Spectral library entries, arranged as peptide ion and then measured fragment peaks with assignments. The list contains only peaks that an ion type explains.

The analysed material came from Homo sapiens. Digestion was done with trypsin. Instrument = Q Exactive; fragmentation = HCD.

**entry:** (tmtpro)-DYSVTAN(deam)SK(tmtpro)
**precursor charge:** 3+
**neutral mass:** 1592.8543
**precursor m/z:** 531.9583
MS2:
136.076 11.4% imm Y
145.097 25.9% internal TA-CO
155.081 1.8% internal TA-H2O
173.092 7.8% internal TA
173.128 1.4% internal VT-CO
175.071 7.6% internal N(deam)S-CO
183.113 7.9% internal VT-H2O
185.055 1.3% internal N(deam)S-H2O
187.071 5.5% internal AN(deam)
201.123 3.8% internal VT
203.066 3.2% internal N(deam)S
260.674 1.1% y2-H2O 2+
269.679 3.8% y2 2+
274.103 1.4% internal AN(deam)S
288.118 1.5% internal TAN(deam)
305.214 13.2% cleaved tag
318.187 2.1% y3-H2O 2+
327.192 1.2% y3 2+
420.241 50.4% b1
434.293 1.2% y1-NH3
451.319 55.1% y1
538.351 36.2% y2
555.309 10.2% a2
583.304 46.3% b2
635.367 6.7% y3-H2O
636.353 3.4% y3-NH3
642.341 18.5% a3
652.326 47.2% b3-H2O
653.378 39.0% y3
670.336 100.0% b3
706.405 3.0% y4-H2O
724.415 13.4% y4
741.409 11.3% a4
751.393 6.0% b4-H2O
769.404 17.9% b4
825.464 3.2% y5
852.441 10.0% b5-H2O
870.452 2.2% b5
Probability correct: 0.99

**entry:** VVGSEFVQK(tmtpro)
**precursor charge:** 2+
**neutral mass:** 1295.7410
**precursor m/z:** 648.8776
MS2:
101.071 5.1% imm Q
102.055 15.8% imm E
117.066 4.5% internal GS-CO
120.081 37.0% imm F
145.061 15.4% internal GS
157.097 6.8% internal VG
171.149 88.7% a2
189.087 4.3% internal SE-CO
199.071 8.8% internal SE-H2O
199.144 45.8% b2
217.082 16.4% internal SE
219.149 19.6% internal FV-CO
226.118 10.4% internal VGS-H2O
228.134 3.7% internal VQ
244.129 8.1% internal VGS
247.144 12.7% internal FV
249.123 9.2% internal EF-CO
256.092 41.0% internal GSE-H2O
256.165 16.7% b3
259.107 3.6% internal EF-H2O
274.103 27.2% internal GSE
277.118 16.9% internal EF
305.214 21.6% cleaved tag
325.186 6.3% b4-H2O
343.197 4.4% b4
346.139 7.3% internal SEF-H2O
358.175 4.5% internal EFV-H2O
364.150 11.2% internal SEF
373.171 10.4% internal VGSE
376.187 4.6% internal EFV
421.171 14.6% internal GSEF
444.245 2.9% a5
451.319 100.0% y1
454.229 5.9% b5-H2O
472.240 3.0% b5
561.369 15.3% y2-H2O
562.351 44.1% y2-NH3
579.378 90.8% y2
591.312 3.5% a6
601.298 5.0% b6-H2O
619.307 2.8% b6
678.446 47.9% y3
825.515 21.5% y4
954.557 4.9% y5
1098.610 5.1% y7
Probability correct: 0.99

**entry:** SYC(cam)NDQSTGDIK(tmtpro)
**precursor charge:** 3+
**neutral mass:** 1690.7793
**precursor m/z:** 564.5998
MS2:
101.071 5.3% imm Q
136.076 21.0% imm Y
141.066 1.1% internal TG-H2O
145.061 1.2% internal GD-CO
159.076 4.0% internal TG
161.092 3.3% internal ST-CO
171.076 3.3% internal ST-H2O
173.056 1.5% internal GD
189.087 3.8% internal ST
202.082 1.2% internal ND-CO
223.108 55.6% a2
230.077 2.2% internal ND
244.093 2.8% internal DQ
251.103 7.5% b2
256.093 1.2% internal TGD-H2O
274.104 7.9% internal TGD
275.081 10.7% internal C(cam)N
282.706 1.3% y2 2+
305.214 7.3% cleaved tag
324.101 2.9% internal YC(cam)
358.136 2.7% internal NDQ
361.135 2.5% internal STGD
390.108 18.8% internal C(cam)ND
411.134 4.4% b3
434.294 1.2% y1-NH3
451.320 100.0% y1
518.166 3.6% internal C(cam)NDQ
525.176 1.3% b4
553.171 1.4% internal YC(cam)ND
623.175 1.3% b5-NH3
640.204 4.8% b5
679.431 5.3% y3
718.443 1.2% y4-H2O
736.453 9.6% y4
751.235 1.0% b6-NH3
837.500 1.4% y5
Probability correct: 0.99

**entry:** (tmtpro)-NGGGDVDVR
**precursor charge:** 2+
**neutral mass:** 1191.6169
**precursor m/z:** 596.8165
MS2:
112.087 2.9% imm R-NH3
157.109 1.5% y1-H2O
158.093 6.7% y1-NH3
175.119 31.1% y1
187.108 2.7% internal DV-CO
215.103 1.7% internal DV
256.177 1.3% y2-H2O
257.160 6.0% y2-NH3
274.187 100.0% y2
305.215 4.6% cleaved tag
372.188 2.4% y3-NH3
389.215 1.5% y3
419.256 4.1% b1
488.283 9.6% y4
590.317 1.6% b4
705.349 12.2% b5
774.374 2.2% y8
919.444 11.0% b7
Probability correct: 0.99